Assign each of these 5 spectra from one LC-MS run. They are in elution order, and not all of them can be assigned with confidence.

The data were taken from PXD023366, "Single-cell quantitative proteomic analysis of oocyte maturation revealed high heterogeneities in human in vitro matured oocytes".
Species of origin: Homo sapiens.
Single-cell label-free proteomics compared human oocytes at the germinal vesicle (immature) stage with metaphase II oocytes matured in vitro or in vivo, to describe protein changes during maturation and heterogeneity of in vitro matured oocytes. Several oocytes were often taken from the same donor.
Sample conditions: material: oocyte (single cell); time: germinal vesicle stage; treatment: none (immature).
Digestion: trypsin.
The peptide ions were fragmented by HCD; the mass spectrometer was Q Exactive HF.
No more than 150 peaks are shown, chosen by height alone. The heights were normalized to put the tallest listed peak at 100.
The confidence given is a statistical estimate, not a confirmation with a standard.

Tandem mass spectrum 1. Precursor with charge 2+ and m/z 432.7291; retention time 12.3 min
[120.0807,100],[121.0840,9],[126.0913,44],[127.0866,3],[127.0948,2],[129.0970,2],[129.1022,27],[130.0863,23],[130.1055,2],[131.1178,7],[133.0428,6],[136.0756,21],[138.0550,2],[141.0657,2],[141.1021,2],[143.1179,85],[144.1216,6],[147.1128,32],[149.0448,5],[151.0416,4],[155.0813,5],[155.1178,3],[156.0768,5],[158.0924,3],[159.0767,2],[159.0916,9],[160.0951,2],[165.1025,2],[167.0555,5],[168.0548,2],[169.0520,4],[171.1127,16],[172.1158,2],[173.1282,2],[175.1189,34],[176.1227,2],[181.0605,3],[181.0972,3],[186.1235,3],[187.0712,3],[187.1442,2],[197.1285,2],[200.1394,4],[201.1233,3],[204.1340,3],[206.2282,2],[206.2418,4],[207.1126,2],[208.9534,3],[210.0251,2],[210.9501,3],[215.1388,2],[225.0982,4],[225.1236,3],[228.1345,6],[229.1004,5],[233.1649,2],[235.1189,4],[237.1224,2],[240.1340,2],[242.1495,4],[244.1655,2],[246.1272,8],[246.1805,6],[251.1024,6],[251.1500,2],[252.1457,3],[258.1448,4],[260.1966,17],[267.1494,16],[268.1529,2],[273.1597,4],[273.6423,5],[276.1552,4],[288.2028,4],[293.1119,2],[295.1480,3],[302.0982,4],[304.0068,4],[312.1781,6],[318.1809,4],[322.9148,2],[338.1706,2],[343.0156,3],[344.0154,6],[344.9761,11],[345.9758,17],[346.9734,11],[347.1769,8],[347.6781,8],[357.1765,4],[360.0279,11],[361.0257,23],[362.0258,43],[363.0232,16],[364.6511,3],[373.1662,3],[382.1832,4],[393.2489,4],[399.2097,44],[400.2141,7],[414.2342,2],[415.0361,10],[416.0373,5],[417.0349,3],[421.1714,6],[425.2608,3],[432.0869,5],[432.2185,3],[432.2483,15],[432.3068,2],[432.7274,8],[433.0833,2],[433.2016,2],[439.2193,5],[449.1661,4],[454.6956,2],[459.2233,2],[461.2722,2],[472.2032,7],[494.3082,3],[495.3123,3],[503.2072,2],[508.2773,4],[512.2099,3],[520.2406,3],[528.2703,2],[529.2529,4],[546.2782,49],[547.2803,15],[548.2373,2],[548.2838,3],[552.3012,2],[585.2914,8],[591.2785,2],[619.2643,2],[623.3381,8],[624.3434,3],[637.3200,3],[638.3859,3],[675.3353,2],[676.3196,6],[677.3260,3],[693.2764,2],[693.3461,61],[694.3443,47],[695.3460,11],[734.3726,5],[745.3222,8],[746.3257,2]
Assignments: {"120.0807": "immonium F", "143.1179": "a2", "693.3461": "y5", "546.2782": "y4", "694.3443": "y5 iso1", "399.2097": "y3", "175.1189": "y1", "171.1127": "b2", "547.2803": "y4 iso1", "695.3460": "y5 iso2", "121.0840": "immonium F iso1", "347.1769": "y5^2", "347.6781": "y5^2 iso1", "400.2141": "y3 iso1", "312.1781": "y2", "676.3196": "y5-NH3", "144.1216": "a2 iso1", "273.6423": "y4^2", "225.0982": "internal-SH", "318.1809": "b3", "382.1832": "y3-NH3", "529.2529": "y4-NH3", "158.0924": "y1-NH3", "295.1480": "y2-NH3", "677.3260": "y5-NH3 iso1", "548.2838": "y4 iso2", "528.2703": "y4-H2O", "675.3353": "y5-H2O", "338.1706": "y5-H2O^2", "172.1158": "b2 iso1", "176.1227": "y1 iso1"}
Suggested sequence: GIFFSHR at M+1, probability 75%; something else, probability 25%

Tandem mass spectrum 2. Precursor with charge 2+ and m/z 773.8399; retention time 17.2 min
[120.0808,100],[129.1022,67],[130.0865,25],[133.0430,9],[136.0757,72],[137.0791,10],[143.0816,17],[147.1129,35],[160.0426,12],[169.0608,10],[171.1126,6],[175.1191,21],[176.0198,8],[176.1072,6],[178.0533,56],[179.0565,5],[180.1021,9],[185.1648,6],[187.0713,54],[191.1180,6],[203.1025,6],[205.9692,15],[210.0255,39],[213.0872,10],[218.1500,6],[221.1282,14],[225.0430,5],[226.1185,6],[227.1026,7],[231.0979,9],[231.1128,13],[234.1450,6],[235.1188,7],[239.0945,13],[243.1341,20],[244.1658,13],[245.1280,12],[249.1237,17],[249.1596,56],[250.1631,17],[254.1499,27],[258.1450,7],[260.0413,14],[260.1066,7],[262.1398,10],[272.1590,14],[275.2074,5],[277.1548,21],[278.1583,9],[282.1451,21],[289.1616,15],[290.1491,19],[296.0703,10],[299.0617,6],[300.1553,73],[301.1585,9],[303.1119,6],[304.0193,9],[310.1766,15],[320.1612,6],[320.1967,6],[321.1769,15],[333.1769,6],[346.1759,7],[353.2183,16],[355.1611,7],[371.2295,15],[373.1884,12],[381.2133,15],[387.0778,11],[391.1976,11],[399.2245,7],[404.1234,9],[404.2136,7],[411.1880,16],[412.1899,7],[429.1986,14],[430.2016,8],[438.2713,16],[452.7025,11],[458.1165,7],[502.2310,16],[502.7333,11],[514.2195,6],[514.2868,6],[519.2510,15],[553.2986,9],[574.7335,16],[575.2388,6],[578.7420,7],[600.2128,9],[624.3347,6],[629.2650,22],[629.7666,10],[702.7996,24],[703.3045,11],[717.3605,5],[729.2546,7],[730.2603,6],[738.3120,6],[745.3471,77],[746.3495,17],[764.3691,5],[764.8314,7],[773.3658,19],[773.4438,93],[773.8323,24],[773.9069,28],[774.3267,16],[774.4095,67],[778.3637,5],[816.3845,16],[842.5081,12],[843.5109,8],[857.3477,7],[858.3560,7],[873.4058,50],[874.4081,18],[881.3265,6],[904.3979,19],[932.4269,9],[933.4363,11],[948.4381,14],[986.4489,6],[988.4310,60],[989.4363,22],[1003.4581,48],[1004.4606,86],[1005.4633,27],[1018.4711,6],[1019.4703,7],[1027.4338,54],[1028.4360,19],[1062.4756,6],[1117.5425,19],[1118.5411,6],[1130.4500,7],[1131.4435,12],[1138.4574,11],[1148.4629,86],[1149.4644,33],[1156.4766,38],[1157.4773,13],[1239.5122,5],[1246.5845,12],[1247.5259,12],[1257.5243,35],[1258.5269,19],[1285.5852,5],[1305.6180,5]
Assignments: {"1148.4629": "y10", "745.3471": "y6", "300.1553": "b3", "988.4310": "y9", "187.0713": "b2", "873.4058": "y8", "1149.4644": "y10 iso1", "989.4363": "y9 iso1", "282.1451": "b3-H2O", "175.1191": "y1", "874.4081": "y8 iso1", "746.3495": "y6 iso1", "816.3845": "y7", "574.7335": "y10^2", "519.2510": "y4", "371.2295": "a4", "289.1616": "y2", "381.2133": "b4-H2O", "272.1590": "a3", "1247.5259": "y11", "1131.4435": "y10-NH3", "373.1884": "internal-LVC(+57.02)", "169.0608": "b2-H2O", "404.1234": "internal-C(+57.02)N(+0.98)GA", "301.1585": "b3 iso1", "133.0430": "immonium C(cam)", "399.2245": "b4", "764.8314": "precursor-H2O^2", "355.1611": "internal-GAPE", "1130.4500": "y10-H2O", "226.1185": "internal-GAP", "575.2388": "y10^2 iso1"}
Suggested sequence: EGLVC(+57.02)N(+0.98)GAPETENR, probability 99%
Chemical formula: C61H99N19O26S
Monoisotopic mass: 1545.6729 Da
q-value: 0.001

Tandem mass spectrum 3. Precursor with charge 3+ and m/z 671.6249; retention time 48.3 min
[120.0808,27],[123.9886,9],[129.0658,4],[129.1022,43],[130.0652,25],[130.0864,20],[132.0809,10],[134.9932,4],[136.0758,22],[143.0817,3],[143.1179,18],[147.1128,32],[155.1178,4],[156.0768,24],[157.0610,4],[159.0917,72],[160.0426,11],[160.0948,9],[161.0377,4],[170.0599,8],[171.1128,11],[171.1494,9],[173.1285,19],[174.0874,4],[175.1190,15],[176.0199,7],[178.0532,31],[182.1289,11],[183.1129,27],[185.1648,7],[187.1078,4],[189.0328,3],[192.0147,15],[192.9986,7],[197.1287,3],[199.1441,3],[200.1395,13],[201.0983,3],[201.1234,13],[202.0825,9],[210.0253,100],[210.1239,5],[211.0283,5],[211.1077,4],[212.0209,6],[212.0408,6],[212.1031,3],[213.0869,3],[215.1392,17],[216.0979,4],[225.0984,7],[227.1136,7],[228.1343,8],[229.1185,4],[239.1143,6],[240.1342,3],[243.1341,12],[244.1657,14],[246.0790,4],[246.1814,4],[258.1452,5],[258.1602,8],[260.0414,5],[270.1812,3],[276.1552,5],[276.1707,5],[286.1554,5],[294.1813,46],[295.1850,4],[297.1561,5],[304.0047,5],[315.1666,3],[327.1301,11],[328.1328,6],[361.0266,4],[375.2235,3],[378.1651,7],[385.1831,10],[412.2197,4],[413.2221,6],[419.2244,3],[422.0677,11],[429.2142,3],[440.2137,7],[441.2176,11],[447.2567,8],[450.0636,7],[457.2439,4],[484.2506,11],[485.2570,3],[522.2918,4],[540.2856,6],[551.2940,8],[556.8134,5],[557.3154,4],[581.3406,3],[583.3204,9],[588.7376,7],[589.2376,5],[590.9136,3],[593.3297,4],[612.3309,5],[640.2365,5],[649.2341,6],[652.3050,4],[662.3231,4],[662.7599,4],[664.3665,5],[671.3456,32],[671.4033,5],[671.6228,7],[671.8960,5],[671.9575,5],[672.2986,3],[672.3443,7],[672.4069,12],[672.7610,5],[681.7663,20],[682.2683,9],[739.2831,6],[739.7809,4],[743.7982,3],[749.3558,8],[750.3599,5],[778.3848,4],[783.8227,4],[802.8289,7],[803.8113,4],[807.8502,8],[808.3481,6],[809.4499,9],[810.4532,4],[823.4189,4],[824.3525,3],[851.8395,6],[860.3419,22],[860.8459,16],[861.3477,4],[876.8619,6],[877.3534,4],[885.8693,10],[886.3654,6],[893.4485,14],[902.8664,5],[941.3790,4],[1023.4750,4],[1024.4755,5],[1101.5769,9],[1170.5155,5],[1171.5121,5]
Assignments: {"159.0917": "immonium W", "294.1813": "y2", "129.1022": "y1-H2O", "147.1128": "y1", "120.0808": "immonium F", "860.3419": "b14^2", "681.7663": "b11^2", "130.0864": "y1-NH3", "215.1392": "a2", "860.8459": "b14^2 iso1", "243.1341": "b2", "885.8693": "y14^2", "682.2683": "b11^2 iso1", "160.0948": "immonium W iso1", "671.6228": "precursor^3", "588.7376": "b9^2", "802.8289": "b13^2", "886.3654": "y14^2 iso1", "876.8619": "y14-H2O^2", "851.8395": "b14-NH3^2", "276.1707": "y2-H2O", "589.2376": "b9^2 iso1", "671.9575": "precursor^3 iso1", "295.1850": "y2 iso1", "861.3477": "b14^2 iso2", "662.7599": "y11-H2O^2", "941.3790": "y15-H2O^2", "783.8227": "y13-H2O^2", "429.2142": "b3", "590.9136": "y14^3"}
Suggested sequence: IEWLESHQDADIEDFK plus a calcium ion in place of two protons (+37.947 Da), site not determined, probability 40%; something else, probability 60%

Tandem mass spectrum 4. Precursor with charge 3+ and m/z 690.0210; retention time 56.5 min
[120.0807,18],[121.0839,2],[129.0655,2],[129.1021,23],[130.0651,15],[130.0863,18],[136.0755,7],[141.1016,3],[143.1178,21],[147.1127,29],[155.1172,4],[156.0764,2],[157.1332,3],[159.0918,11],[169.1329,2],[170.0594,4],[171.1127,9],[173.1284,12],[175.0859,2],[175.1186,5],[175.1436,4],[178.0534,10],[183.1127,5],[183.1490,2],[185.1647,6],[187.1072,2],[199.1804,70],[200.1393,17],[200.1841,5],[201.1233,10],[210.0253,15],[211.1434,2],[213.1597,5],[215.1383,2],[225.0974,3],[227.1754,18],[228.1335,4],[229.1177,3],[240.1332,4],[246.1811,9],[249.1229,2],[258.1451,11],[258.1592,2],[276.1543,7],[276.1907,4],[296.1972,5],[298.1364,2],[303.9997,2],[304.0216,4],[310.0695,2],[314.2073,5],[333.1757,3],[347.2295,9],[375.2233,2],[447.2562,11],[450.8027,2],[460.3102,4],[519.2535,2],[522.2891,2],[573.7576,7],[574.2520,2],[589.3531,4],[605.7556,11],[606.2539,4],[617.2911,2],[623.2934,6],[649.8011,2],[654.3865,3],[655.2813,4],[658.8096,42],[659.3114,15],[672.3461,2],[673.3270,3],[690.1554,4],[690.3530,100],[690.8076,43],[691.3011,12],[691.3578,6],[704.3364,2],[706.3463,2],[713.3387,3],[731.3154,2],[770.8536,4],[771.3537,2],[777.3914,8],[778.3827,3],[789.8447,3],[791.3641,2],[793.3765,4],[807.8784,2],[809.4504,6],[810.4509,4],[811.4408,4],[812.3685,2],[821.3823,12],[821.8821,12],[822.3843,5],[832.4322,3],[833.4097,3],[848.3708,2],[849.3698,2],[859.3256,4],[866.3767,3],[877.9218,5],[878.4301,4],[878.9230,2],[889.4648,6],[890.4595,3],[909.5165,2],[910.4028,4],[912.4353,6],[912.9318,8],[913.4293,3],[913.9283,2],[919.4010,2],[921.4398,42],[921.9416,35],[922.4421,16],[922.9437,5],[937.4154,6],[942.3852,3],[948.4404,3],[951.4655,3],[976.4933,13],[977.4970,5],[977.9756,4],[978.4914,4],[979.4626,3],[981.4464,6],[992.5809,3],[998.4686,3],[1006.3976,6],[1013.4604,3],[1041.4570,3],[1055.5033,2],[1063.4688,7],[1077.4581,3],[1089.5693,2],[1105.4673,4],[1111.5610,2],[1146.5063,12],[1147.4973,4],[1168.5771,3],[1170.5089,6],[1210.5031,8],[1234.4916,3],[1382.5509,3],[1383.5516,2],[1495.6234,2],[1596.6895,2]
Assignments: {"199.1804": "a2", "921.4398": "y17^2", "921.9416": "y17^2 iso1", "147.1127": "y1", "129.1021": "y1-H2O", "227.1754": "b2", "130.0863": "y1-NH3", "922.4421": "y17^2 iso2", "976.4933": "y9", "821.8821": "y15^2 iso1", "821.3823": "y15^2", "258.1451": "internal-LSG", "347.2295": "y3", "246.1811": "y2", "912.9318": "y17-NH3^2", "912.4353": "y17-H2O^2", "889.4648": "y8", "314.2073": "b3", "200.1841": "a2 iso1", "977.4970": "y9 iso1", "822.3843": "y15^2 iso2", "922.9437": "y17^2 iso3", "877.9218": "y16^2", "296.1972": "b3-H2O", "878.4301": "y16^2 iso1", "589.3531": "y5", "460.3102": "y4", "770.8536": "y14^2", "240.1332": "internal-LSG-H2O", "977.9756": "y18^2", "913.4293": "y17-NH3^2 iso1", "832.4322": "y7", "979.4626": "b9", "713.3387": "y13^2", "812.3685": "y15-H2O^2", "913.9283": "y17-NH3^2 iso2", "771.3537": "y14^2 iso1", "704.3364": "y13-H2O^2", "1089.5693": "y10"}
Suggested sequence: LISLTDENALSGNEELTVK, carrying a sodium ion in place of a proton (+21.982 Da) at an undetermined site, probability 90%

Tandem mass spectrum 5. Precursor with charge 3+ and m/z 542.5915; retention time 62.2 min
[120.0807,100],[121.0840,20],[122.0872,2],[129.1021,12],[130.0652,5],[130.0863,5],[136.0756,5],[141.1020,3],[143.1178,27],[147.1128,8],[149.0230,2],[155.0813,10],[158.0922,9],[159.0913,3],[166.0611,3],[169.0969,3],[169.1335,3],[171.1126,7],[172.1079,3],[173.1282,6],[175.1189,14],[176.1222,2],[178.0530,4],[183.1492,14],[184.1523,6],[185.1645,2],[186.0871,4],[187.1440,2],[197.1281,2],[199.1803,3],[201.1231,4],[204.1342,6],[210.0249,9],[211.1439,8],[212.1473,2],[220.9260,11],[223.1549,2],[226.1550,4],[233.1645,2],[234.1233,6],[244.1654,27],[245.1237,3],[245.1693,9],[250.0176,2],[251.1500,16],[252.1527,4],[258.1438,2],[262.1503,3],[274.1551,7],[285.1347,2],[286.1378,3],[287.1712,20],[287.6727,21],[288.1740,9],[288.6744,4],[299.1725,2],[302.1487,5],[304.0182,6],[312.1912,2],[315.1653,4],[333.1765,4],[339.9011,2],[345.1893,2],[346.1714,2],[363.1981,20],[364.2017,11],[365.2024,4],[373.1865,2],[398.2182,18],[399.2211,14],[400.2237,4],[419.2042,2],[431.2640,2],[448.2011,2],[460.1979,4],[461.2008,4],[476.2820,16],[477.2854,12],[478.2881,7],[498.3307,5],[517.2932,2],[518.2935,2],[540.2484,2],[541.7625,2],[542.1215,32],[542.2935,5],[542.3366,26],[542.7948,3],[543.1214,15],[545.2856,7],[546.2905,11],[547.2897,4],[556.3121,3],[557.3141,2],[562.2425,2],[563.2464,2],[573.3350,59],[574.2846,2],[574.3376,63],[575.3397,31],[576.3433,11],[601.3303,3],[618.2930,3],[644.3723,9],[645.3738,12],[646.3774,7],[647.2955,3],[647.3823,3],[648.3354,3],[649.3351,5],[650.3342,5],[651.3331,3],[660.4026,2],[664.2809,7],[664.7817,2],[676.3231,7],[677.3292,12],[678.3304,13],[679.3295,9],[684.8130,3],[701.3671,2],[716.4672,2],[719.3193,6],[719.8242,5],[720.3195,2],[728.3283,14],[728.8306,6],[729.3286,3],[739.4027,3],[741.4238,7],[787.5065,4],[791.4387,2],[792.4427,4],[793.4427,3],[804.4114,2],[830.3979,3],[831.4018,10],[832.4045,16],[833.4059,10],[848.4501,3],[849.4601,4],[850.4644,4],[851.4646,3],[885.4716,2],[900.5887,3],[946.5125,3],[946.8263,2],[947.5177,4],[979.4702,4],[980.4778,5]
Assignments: {"143.1178": "a2", "728.3283": "y13^2", "129.1021": "y1-H2O", "147.1128": "y1", "171.1126": "b2", "728.8306": "y13^2 iso1", "204.1342": "y2", "719.3193": "y13-H2O^2", "130.0863": "y1-NH3", "719.8242": "y13-H2O^2 iso1", "315.1653": "y3-H2O", "333.1765": "y3", "729.3286": "y13^2 iso2", "684.8130": "y12^2", "618.2930": "y11-H2O^2", "448.2011": "y4", "720.3195": "y13-H2O^2 iso2", "258.1438": "b3"}
Suggested sequence: GLSDELVLVDVDEGK with a calcium ion in place of two protons (+37.947 Da); the site is not settled, probability 40%; something else, probability 60%